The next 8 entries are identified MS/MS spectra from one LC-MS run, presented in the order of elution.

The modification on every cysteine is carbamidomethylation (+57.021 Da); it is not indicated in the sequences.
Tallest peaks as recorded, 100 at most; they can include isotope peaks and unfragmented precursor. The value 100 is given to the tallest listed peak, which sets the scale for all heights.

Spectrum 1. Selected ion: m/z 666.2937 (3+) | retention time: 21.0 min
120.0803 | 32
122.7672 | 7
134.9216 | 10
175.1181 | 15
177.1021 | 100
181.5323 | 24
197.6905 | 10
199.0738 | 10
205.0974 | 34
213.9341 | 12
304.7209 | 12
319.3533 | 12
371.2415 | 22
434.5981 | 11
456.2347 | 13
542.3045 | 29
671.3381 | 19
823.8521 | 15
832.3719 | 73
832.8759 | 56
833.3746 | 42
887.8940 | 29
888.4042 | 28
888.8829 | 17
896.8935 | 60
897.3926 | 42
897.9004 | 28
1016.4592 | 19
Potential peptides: {"GFEGSCSQKESEEGNPVR": 0.90}
Molecular formula: C80H125N25O33S; Explained intensity: 79%; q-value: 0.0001; Protein match: 17S U2 SnRNP complex component HTATSF1 (HTATSF1, O43719)
Peak labels: 175.1181 y1, 371.2415 y3, 542.3045 y5, 671.3381 y6, 1016.4592 y9, 832.3719 y15++, 896.8935 y16++, 205.0974 b2, 823.8521 y15-NH3++, 887.8940 y16-H2O++, 177.1021 a2, 120.0803 immonium F, 832.8759 y15++ M+1, 833.3746 y15++ M+2, 897.3926 y16++ M+1, 897.9004 y16++ M+2

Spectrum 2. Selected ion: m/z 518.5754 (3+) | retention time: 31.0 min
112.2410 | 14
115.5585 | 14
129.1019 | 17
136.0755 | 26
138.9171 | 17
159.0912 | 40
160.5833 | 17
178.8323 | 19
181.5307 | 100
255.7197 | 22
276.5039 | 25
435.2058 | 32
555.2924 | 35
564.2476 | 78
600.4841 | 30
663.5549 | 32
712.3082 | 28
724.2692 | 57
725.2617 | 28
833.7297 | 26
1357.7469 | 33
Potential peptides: {"LQKELSMCEMER": 0.90}
Molecular formula: C62H108N18O22S3; Explained intensity: 28%; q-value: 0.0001; Protein match: Uveal autoantigen with coiled-coil domains and ankyrin repeats (UACA, Q9BZF9)
Peak labels: 435.2058 y3, 564.2476 y4, 724.2692 y5, 712.3082 y11-NH3++

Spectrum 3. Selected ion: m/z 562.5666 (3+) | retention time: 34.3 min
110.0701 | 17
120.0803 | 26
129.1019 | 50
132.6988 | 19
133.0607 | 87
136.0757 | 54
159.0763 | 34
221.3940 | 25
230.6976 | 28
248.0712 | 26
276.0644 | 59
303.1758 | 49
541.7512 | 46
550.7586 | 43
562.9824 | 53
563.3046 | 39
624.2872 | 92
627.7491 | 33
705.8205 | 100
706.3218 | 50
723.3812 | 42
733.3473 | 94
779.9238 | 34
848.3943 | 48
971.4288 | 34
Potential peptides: {"DCYFETHSVEDAGR": 0.90}
Molecular formula: C70H100N20O27S; Explained intensity: 56%; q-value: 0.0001; Protein match: Tetratricopeptide repeat protein 5 (TTC5, Q8N0Z6)
Peak labels: 303.1758 y3, 733.3473 y7, 550.7586 y10++, 624.2872 y11++, 705.8205 y12++, 276.0644 b2, 541.7512 y10-H2O++, 248.0712 a2, 110.0701 immonium H, 120.0803 immonium F, 136.0757 immonium Y, 706.3218 y12++ M+1

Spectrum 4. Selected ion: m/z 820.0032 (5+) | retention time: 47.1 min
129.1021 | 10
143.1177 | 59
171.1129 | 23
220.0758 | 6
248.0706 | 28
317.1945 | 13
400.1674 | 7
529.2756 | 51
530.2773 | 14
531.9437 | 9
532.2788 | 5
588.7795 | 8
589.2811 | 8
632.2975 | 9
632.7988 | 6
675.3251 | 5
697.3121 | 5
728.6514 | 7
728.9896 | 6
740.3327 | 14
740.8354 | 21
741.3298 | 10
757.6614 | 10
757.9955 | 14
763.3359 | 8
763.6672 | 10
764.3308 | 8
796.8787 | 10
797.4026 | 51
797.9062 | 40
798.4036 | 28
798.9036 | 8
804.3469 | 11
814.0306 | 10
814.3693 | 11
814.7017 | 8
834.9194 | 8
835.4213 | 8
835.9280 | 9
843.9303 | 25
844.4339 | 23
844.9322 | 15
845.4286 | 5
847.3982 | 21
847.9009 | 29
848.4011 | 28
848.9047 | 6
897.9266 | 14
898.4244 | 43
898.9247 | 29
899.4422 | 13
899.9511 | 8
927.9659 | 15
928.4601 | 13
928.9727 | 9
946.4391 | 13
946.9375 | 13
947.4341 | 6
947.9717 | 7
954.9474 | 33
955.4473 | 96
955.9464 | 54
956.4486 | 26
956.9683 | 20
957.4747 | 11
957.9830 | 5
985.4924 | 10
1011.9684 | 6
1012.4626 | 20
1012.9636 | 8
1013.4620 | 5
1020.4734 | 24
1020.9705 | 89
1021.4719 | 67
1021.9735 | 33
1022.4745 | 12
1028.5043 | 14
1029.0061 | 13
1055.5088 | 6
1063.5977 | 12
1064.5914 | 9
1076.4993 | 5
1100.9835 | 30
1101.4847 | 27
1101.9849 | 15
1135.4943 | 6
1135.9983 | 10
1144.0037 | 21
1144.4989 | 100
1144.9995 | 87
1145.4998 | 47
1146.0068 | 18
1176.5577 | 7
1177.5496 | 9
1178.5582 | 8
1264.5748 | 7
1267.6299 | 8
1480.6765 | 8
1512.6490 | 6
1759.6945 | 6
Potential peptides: {"EYKPKPREPFDLGEPEQSNGGFPCTTAPKIAASSSFR": 0.90}
Molecular formula: C181H275N49O58S; Explained intensity: 19%; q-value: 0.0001; Protein match: Endophilin-A2 (SH3GL1, Q99961)
Peak labels: 1063.5977 y10, 797.4026 y15++, 531.9437 y15+++, 899.4422 y17++, 927.9659 y18++, 1028.5043 y20++, 843.9303 b14++, 956.9683 b16++, 834.9194 b14-H2O++, 947.9717 b16-H2O++, 1055.5088 b18-H2O++, 532.2788 y15+++ M+1, 797.9062 y15++ M+1, 798.4036 y15++ M+2, 798.9036 y15++ M+3, 835.4213 b14-H2O++ M+1, 835.9280 b14-H2O++ M+2, 844.4339 b14++ M+1, 844.9322 b14++ M+2, 845.4286 b14++ M+3, 899.9511 y17++ M+1, 928.4601 y18++ M+1, 957.4747 b16++ M+1, 957.9830 b16++ M+2, 1029.0061 y20++ M+1

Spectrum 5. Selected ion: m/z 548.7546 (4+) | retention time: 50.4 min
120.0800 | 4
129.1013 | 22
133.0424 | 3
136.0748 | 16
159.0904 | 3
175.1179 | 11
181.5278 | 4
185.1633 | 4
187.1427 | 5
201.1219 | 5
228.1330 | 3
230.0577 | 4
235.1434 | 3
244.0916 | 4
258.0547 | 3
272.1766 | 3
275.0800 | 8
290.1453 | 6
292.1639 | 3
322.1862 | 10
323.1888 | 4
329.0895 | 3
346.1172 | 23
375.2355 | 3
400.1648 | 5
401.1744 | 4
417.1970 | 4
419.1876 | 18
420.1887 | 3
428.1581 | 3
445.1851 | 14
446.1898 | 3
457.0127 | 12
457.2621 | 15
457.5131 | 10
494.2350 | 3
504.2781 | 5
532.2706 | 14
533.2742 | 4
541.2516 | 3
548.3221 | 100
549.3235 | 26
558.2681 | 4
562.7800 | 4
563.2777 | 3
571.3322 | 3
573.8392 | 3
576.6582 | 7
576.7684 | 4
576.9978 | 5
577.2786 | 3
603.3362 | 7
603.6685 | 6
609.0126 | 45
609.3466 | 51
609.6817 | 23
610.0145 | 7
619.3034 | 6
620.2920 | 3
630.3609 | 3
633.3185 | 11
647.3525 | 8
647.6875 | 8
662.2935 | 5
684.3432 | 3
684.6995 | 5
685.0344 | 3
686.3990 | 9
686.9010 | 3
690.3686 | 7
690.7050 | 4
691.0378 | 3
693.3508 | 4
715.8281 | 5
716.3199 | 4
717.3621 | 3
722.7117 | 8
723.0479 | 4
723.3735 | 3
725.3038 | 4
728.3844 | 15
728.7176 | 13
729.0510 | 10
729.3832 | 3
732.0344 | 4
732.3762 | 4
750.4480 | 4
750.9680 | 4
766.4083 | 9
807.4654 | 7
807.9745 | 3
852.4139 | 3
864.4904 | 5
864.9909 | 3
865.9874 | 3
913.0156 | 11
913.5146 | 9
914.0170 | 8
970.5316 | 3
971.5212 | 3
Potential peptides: {"SKDCAYKWLYDETLEDR": 0.99}
Molecular formula: C96H142N24O33S; Explained intensity: 14%; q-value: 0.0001; Protein match: Dimethyladenosine transferase 2, mitochondrial (TFB2M, Q9H5Q4)
Peak labels: 175.1179 y1, 290.1453 y2, 419.1876 y3, 532.2706 y4, 633.3185 y5, 577.2786 y9++, 725.3038 b6, 576.7684 b9++, 715.8281 b11++, 401.1744 y3-H2O, 133.0424 immonium C(cam), 136.0748 immonium Y, 159.0904 immonium W, 420.1887 y3 M+1, 533.2742 y4 M+1
Probably co-isolated: CNAVINEDPNNKLIRELKDEVTR [z=5] - 275.0800 b2, 346.1172 b3, 375.2355 y3, 445.1851 b4, 504.2781 y4, 558.2681 b5, 619.3034 y5

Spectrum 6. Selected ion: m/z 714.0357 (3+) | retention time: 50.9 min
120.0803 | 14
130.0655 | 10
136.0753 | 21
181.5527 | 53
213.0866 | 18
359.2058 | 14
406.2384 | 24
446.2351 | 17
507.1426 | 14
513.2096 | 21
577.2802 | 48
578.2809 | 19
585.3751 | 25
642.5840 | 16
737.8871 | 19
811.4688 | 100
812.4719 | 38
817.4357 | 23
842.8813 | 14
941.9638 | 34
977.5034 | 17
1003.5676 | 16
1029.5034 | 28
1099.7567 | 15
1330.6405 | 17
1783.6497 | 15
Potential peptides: {"QLRQQYPDWNPEILPSR": 0.90}
Molecular formula: C96H146N28O28; Explained intensity: 45%; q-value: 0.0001; Protein match: Zinc finger protein 638 (ZNF638, Q14966)
Peak labels: 359.2058 y3, 585.3751 y5, 811.4688 y7, 406.2384 y7++, 817.4357 b6, 1029.5034 b8, 513.2096 int(PDWN), 136.0753 immonium Y, 812.4719 y7 M+1

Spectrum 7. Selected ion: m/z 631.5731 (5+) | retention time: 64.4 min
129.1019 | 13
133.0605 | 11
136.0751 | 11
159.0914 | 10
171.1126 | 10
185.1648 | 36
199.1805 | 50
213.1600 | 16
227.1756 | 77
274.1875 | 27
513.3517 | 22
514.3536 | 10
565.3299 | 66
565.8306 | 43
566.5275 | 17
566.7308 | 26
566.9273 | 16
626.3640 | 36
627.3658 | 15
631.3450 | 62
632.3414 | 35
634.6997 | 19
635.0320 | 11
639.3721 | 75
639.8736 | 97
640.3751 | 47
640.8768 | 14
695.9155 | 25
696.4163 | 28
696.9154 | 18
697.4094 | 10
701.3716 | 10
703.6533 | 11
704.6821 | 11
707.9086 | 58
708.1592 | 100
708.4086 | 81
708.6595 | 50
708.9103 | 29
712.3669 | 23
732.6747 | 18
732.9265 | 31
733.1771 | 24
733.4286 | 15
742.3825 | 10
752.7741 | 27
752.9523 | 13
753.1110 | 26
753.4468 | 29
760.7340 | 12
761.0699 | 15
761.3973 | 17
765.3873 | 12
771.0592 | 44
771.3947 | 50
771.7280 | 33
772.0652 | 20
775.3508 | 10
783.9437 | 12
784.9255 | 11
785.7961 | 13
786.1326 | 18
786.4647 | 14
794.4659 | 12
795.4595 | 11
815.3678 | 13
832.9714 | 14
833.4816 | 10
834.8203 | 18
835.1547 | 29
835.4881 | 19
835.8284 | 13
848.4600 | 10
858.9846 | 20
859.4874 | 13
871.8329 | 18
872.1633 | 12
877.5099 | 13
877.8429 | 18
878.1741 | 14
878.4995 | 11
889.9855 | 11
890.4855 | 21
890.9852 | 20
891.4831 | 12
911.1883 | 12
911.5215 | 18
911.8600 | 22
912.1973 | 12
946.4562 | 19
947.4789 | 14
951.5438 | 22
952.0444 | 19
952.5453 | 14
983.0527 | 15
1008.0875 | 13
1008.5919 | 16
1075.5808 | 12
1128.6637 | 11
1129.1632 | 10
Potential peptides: {"ILVPTQFVGAIIGKEGLTIKNITKQTQSR": 0.99}
Molecular formula: C142H245N39O41; Explained intensity: 30%; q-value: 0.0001; Protein match: Insulin-like growth factor 2 mRNA-binding protein 2 (IGF2BP2, Q9Y6M1)
Peak labels: 848.4600 y7, 1075.5808 y9, 794.4659 y14++, 858.9846 y15++, 951.5438 y17++, 634.6997 y17+++, 1008.0875 y18++, 1128.6637 y21++, 752.7741 y21+++, 785.7961 y22+++, 834.8203 y23+++, 877.5099 y24+++, 911.1883 y25+++, 566.5275 y26^5, 227.1756 b2, 199.1805 a2, 566.7308 y26^5 M+1, 566.9273 y26^5 M+2, 635.0320 y17+++ M+1, 753.1110 y21+++ M+1, 753.4468 y21+++ M+2, 786.1326 y22+++ M+1, 786.4647 y22+++ M+2, 835.1547 y23+++ M+1, 835.4881 y23+++ M+2, 835.8284 y23+++ M+3, 859.4874 y15++ M+1, 877.8429 y24+++ M+1, 878.1741 y24+++ M+2, 911.5215 y25+++ M+1, 911.8600 y25+++ M+2, 912.1973 y25+++ M+3, 952.0444 y17++ M+1, 952.5453 y17++ M+2, 1008.5919 y18++ M+1, 1129.1632 y21++ M+1

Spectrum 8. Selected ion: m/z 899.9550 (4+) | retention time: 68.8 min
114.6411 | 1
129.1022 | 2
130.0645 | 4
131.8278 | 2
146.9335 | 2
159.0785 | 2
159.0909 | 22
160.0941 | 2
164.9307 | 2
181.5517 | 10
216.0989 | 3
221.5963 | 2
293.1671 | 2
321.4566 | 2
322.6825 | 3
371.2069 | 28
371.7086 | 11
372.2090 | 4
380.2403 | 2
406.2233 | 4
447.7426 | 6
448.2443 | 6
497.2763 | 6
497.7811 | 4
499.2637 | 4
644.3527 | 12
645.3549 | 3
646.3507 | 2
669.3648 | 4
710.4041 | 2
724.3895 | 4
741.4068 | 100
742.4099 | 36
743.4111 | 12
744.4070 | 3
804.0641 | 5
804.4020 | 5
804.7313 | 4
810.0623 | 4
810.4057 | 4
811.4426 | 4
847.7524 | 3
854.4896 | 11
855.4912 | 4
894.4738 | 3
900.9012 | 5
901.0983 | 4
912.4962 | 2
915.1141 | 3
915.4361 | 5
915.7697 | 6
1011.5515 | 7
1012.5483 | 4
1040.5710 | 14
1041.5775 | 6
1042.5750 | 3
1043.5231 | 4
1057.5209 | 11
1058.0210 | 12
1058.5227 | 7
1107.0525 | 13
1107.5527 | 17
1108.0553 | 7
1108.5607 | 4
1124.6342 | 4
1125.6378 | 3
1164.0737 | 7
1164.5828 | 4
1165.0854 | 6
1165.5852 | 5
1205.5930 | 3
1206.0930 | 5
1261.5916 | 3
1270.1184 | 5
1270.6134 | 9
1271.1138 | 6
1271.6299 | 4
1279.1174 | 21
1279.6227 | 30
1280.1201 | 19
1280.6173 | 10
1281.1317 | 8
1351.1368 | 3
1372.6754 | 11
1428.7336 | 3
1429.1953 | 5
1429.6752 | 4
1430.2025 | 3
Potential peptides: {"VRGADVAAATVLTFLDSHCEVNTEWLPPMLQR": 0.90}
Molecular formula: C158H250N44O48S2; Explained intensity: 82%; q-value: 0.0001; Protein match: Polypeptide N-acetylgalactosaminyltransferase 16 (GALNT16, Q8N428)
Peak labels: 644.3527 y5, 322.6825 y5++, 741.4068 y6, 371.2069 y6++, 854.4896 y7, 1040.5710 y8, 1429.1953 y24++, 499.2637 b5, 669.3648 b7, 811.4426 b9, 406.2233 b9++, 912.4962 b10, 1011.5515 b11, 1124.6342 b12, 1057.5209 b20++, 1107.0525 b21++, 1164.0737 b22++, 810.0623 b23+++, 1279.1174 b24++, 915.1141 b25+++, 724.3895 y6-NH3, 894.4738 b10-H2O, 447.7426 b10-H2O++, 497.2763 b11-H2O++, 1205.5930 b23-H2O++, 1206.0930 b23-NH3++, 1270.1184 b24-H2O++, 1270.6134 b24-NH3++, 216.0989 int(NT), 159.0909 immonium W, 160.0941 immonium W M+1, 371.7086 y6++ M+1, 372.2090 y6++ M+2, 448.2443 b10-H2O++ M+1, 497.7811 b11-H2O++ M+1, 645.3549 y5 M+1, 742.4099 y6 M+1, 743.4111 y6 M+2, 855.4912 y7 M+1, 1012.5483 b11 M+1, 1041.5775 y8 M+1, 1042.5750 y8 M+2, 1058.0210 b20++ M+1, 1058.5227 b20++ M+2, 1107.5527 b21++ M+1, 1108.0553 b21++ M+2, 1108.5607 b21++ M+3, 1125.6378 b12 M+1, 1164.5828 b22++ M+1, 1165.0854 b22++ M+2, 1165.5852 b22++ M+3, 1271.1138 b24-NH3++ M+1, 1279.6227 b24++ M+1, 1280.1201 b24++ M+2, 1280.6173 b24++ M+3

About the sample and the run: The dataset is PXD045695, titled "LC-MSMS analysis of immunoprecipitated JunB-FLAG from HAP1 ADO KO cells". The origin of the sample is Homo sapiens. The study asks whether N-terminal cysteine proteins are acetylated by NatA or oxidised by the oxygen-sensing enzyme ADO. Here, FLAG-tagged JunB was immunoprecipitated from ADO knockout HAP1 cells treated with control siRNA or siRNA against NAA10 or NAA20, with two biological replicates each. The JunB N-terminal acetylation status was then determined by LC-MS/MS. Conditions of this sample: strain: HAP1; material: cells; genotype: ADO knockout, transfected with JUNB-FLAG plasmid; health: chronic myelogenous leukemia derived cell line; treatment: non-targeting control siRNA; dose: 25 nM siRNA; medium: IMDM; extract: JUNB-FLAG immunoprecipitation (Flag-Trap), Arg-C digest. Instrument: Orbitrap Eclipse (fragmentation by HCD).